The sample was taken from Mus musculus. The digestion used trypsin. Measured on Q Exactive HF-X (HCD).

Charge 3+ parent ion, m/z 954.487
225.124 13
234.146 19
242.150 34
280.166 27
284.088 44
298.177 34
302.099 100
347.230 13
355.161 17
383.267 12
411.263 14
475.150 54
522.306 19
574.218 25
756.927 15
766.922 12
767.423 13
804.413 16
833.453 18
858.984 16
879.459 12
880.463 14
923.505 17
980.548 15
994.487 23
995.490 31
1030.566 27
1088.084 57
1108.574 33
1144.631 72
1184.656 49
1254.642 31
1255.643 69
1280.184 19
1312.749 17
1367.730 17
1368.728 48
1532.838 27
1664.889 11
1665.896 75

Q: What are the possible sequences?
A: [+42.0106]-MEGDVLDTLEALGYKGPLLEEQALSK, probability 0.99

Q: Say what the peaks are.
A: y2 (234.146), y3 (347.230), y7 (804.413), y11 (1184.656), y12 (1312.749), y14 (1532.838), y14(2+) (766.922), y16(2+) (858.984), y17(2+) (923.505), y20(2+) (1088.084), y21(2+) (1144.631), y24(2+) (1280.184), b4 (475.150), b5 (574.218), int(ALG) (242.150), int(EGD-18) (284.088), int(EGD) (302.099), y14(2+) 13C (767.423)